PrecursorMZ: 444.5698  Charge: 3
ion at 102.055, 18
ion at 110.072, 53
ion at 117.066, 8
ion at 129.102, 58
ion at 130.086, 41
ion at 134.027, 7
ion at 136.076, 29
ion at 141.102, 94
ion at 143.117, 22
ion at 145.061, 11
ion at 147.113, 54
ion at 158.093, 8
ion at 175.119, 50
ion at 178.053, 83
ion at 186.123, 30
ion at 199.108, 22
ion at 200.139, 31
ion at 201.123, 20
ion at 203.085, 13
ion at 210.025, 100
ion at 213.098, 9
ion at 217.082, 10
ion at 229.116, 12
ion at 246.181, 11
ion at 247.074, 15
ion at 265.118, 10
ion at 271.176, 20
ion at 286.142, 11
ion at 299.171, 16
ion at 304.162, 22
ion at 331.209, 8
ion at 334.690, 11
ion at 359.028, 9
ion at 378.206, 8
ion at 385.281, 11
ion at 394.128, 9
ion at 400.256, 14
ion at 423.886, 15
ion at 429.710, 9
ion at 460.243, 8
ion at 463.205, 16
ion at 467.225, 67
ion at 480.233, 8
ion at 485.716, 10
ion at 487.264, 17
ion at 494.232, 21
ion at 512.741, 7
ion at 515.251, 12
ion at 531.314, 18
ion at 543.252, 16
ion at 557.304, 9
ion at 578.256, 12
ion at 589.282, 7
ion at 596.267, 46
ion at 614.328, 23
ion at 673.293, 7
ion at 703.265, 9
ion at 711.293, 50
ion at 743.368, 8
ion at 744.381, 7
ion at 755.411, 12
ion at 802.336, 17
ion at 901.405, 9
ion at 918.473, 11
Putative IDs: {"(cam)-KVEYSHGEVVK": "75%", "K(cam)VEYSHGEVVK": "5%", "KVE(cam)YSHGEVVK": "5%"}
Ions assigned for the leading candidate:
102.055  E immonium
110.072  H immonium
129.102  y1-H2O
130.086  y1-NH3
136.076  Y immonium
147.113  y1
186.123  b1
199.108  b3-NH3^2+
246.181  y2
286.142  internal GEV
334.690  y6^2+
378.206  y7^2+
429.710  b7^2+
485.716  b8-NH3^2+
494.232  b8^2+
515.251  y9-H2O^2+
531.314  y5
755.411  y7
918.473  y8

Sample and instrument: The peptides come from proteins digested with trypsin. Recorded on Q Exactive HF.